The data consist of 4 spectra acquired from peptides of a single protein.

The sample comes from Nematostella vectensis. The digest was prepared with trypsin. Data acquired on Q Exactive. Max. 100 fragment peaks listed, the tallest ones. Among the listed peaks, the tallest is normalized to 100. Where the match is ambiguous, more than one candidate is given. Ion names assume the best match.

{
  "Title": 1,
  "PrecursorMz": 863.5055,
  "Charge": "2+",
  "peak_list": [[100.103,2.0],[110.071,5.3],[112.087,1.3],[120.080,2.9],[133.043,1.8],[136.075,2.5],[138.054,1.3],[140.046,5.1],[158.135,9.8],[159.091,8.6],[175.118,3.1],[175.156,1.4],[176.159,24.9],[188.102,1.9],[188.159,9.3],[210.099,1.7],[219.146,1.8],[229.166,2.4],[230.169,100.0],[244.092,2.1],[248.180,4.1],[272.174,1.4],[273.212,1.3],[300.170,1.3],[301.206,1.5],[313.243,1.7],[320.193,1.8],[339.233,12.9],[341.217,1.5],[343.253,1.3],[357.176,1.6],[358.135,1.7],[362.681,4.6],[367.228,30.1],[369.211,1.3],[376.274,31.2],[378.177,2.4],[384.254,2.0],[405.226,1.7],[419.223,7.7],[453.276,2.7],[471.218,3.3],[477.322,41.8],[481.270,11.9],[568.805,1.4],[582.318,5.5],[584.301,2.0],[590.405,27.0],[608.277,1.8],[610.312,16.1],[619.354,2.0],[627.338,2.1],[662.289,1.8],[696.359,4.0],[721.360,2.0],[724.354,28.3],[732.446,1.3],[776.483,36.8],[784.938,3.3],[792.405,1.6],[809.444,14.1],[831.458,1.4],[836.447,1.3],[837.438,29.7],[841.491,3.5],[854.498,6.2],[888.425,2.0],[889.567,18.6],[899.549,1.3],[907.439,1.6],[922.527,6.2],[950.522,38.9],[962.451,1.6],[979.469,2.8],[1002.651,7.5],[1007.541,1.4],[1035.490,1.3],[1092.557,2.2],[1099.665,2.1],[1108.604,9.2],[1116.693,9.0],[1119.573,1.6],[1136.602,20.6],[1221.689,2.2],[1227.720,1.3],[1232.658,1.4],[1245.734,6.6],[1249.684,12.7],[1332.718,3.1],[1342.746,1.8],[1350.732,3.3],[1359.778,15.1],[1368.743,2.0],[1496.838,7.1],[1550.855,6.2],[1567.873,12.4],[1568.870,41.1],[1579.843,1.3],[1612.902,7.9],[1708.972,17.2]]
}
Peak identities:
376.27: y1+
477.32: y2+
590.41: y3+
776.48: y4+
889.57: y5+
1002.65: y6+
1116.69: y7+
1245.73: y8+
1359.78: y9+
367.23: b1+
481.27: b2+
610.31: b3+
724.35: b4+
837.44: b5+
419.22: b5++
950.52: b6+
1136.60: b7+
568.81: b7++
1249.68: b8+
1350.73: b9+
1099.67: y7-NH3+
1227.72: y8-H2O+
1342.75: y9-NH3+
1119.57: b7-NH3+
1232.66: b8-NH3+
1332.72: b9-H2O+
339.23: a1+
453.28: a2+
582.32: a3+
696.36: a4+
809.44: a5+
922.53: a6+
1108.60: a7+
1221.69: a8+
854.50: precursor-H2O++
244.09: internal-NE
272.17: internal-LW-CO
300.17: internal-LW
341.22: internal-NLL
357.18: internal-ENL
358.14: internal-NEN
471.22: internal-NENL
110.07: imm(H)
159.09: imm(W)
230.17: cleaved tag
Likeliest peptide: [+229.1629]-HNENLLWITK[+229.1629] (almost certain, 99%)

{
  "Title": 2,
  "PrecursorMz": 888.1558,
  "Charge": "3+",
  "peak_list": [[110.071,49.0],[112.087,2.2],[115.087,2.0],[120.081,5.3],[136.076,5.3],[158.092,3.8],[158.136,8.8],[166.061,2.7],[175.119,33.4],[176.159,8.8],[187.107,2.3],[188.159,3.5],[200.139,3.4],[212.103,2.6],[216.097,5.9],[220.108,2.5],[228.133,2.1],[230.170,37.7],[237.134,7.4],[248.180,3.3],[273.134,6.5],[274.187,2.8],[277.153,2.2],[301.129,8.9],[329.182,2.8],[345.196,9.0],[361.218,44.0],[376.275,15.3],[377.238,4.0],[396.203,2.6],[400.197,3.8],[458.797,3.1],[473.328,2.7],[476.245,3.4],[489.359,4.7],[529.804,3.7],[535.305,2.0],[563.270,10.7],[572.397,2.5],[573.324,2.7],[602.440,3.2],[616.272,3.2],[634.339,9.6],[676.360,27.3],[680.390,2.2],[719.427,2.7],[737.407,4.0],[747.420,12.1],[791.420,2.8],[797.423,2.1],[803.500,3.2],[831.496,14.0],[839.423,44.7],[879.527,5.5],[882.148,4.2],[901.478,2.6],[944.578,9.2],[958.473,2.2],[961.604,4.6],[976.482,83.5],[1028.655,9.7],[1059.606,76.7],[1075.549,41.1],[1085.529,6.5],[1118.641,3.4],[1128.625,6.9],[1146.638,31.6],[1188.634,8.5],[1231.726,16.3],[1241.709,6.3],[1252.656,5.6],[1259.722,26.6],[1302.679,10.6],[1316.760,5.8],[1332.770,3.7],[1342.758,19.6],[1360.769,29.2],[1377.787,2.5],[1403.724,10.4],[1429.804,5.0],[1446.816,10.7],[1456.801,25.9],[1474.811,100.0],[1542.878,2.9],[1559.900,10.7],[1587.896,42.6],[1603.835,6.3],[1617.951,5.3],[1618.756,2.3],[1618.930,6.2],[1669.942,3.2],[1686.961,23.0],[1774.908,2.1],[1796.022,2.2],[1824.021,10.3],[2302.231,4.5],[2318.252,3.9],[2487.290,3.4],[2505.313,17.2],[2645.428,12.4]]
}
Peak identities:
175.12: y1+
274.19: y2+
361.22: y3+
476.25: y4+
676.36: y6+
839.42: y7+
976.48: y8+
1075.55: y9+
1188.63: y10+
1302.68: y11+
1403.72: y12+
1603.84: y14+
2318.25: y18+
345.20: b1+
831.50: b3+
944.58: b4+
1059.61: b5+
1146.64: b6+
1259.72: b7+
1360.77: b8+
1474.81: b9+
1587.90: b10+
1686.96: b11+
1824.02: b12+
2302.23: b16+
158.09: y1-NH3+
273.13: y5-H2O++
958.47: y8-H2O+
1128.63: b6-H2O+
1241.71: b7-H2O+
1342.76: b8-H2O+
1456.80: b9-H2O+
1669.94: b11-NH3+
803.50: a3+
1118.64: a6+
1231.73: a7+
1332.77: a8+
1446.82: a9+
1559.90: a10+
1796.02: a12+
882.15: precursor-H2O+++
187.11: internal-SV
200.14: internal-NI-CO
216.10: internal-TN
228.13: internal-NI
237.13: internal-VH
277.15: internal-YL
301.13: internal-HY
329.18: internal-LTN
400.20: internal-VHY
110.07: imm(H)
112.09: imm(R-NH3)
136.08: imm(Y)
230.17: cleaved tag
Likeliest peptide: [+229.1629]-DK[+229.1629]ELDSLTNIVHYLSDSVR (almost certain, 99%)

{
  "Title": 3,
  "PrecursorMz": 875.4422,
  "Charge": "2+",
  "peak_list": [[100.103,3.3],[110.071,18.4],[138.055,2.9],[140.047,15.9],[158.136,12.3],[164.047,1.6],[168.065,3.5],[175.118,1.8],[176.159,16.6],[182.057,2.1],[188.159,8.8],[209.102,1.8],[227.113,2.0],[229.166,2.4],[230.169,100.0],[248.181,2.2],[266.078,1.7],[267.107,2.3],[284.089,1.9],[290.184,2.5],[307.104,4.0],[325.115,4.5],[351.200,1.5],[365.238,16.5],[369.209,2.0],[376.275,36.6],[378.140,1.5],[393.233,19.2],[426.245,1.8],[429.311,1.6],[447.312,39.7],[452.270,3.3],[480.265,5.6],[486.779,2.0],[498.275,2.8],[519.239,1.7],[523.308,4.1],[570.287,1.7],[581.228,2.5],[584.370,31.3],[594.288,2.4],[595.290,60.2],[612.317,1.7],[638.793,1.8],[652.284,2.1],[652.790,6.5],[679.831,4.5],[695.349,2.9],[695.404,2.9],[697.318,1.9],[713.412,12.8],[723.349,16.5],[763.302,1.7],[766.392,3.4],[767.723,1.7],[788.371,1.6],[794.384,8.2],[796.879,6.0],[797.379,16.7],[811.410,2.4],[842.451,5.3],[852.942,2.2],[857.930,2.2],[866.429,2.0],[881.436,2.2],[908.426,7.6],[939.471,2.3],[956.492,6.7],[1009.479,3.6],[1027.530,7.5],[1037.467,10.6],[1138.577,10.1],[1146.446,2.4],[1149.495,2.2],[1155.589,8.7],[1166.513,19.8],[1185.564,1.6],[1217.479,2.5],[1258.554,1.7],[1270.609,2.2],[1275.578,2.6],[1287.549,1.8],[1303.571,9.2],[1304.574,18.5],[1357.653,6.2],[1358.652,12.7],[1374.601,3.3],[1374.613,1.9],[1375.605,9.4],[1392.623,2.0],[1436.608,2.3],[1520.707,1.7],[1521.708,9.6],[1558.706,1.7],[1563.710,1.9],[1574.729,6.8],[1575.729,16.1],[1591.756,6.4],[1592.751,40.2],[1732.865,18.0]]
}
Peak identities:
376.28: y1+
447.31: y2+
584.37: y3+
713.41: y4+
842.45: y5+
956.49: y6+
1027.53: y7+
1155.59: y8+
1270.61: y9+
1357.65: y10+
393.23: b1+
480.27: b2+
595.29: b3+
723.35: b4+
794.38: b5+
908.43: b6+
1037.47: b7+
1166.51: b8+
1303.57: b9+
652.28: b9++
1374.61: b10+
695.40: y4-H2O+
939.47: y6-NH3+
1138.58: y8-NH3+
1149.50: b8-NH3+
365.24: a1+
452.27: a2+
695.35: a4+
766.39: a5+
1009.48: a7+
1275.58: a9+
866.43: precursor-H2O++
209.10: internal-HA
267.11: internal-EH
110.07: imm(H)
230.17: cleaved tag
Likeliest peptide: [+229.1629]-YSDQANEEHAK[+229.1629] (almost certain, 99%)

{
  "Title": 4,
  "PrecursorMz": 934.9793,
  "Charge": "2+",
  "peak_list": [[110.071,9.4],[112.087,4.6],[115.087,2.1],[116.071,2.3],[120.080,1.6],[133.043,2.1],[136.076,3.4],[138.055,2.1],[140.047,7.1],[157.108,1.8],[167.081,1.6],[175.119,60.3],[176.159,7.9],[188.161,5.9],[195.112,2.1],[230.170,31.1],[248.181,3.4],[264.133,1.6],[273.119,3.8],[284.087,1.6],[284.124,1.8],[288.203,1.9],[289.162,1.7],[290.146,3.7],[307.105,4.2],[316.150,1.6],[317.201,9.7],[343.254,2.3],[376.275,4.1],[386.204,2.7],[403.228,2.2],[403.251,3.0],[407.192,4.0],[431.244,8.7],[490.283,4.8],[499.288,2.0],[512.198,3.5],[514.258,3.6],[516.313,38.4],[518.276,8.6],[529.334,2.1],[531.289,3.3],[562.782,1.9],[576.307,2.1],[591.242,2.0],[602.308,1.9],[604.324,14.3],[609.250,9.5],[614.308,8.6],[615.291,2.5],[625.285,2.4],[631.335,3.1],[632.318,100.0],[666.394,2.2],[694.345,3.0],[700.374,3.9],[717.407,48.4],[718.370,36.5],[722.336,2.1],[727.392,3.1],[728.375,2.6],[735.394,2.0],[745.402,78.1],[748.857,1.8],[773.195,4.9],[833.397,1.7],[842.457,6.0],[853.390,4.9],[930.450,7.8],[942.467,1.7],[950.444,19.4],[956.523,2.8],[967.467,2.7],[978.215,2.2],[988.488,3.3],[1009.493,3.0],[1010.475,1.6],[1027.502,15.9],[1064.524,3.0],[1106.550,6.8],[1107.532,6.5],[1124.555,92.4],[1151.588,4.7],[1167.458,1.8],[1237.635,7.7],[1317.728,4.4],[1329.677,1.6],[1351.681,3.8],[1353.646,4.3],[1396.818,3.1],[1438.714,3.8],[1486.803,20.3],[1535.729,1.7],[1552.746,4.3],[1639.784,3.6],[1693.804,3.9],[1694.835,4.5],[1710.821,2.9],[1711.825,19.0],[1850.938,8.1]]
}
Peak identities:
175.12: y1+
290.15: y2+
403.23: y3+
516.31: y4+
631.34: y5+
718.37: y6+
833.40: y7+
930.45: y8+
1027.50: y9+
514.26: y9++
1124.56: y10+
562.78: y10++
1237.64: y11+
1351.68: y12+
1438.71: y13+
1552.75: y14+
317.20: b1+
431.24: b2+
518.28: b3+
632.32: b4+
745.40: b5+
842.46: b6+
1151.59: b9+
1353.65: b11+
1694.84: b14+
157.11: y1-H2O+
273.12: y2-NH3+
386.20: y3-NH3+
499.29: y4-NH3+
1009.49: y9-H2O+
1010.48: y9-NH3+
1106.55: y10-H2O+
1107.53: y10-NH3+
1535.73: y14-NH3+
614.31: b4-H2O+
615.29: b4-NH3+
727.39: b5-H2O+
728.38: b5-NH3+
403.25: a2+
490.28: a3+
604.32: a4+
717.41: a5+
195.11: internal-PP
316.15: internal-SDL
407.19: internal-PPPD
512.20: internal-PPDSD
609.25: internal-PPPDSD
625.29: internal-PPDSDL
112.09: imm(R-NH3)
230.17: cleaved tag
Likeliest peptide: [+229.1629]-SNSNIPPPDSDLLDR (almost certain, 99%)

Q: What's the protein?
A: Uncharacterized protein (NEMVEDRAFT_v1g243073, A7S5V7).

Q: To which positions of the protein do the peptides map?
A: YSDQANEEHAK (80-90), HNENLLWITK (294-303), DKELDSLTNIVHYLSDSVR (568-586), SNSNIPPPDSDLLDR (902-916).

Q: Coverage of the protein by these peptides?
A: 55/1003 residues (5%).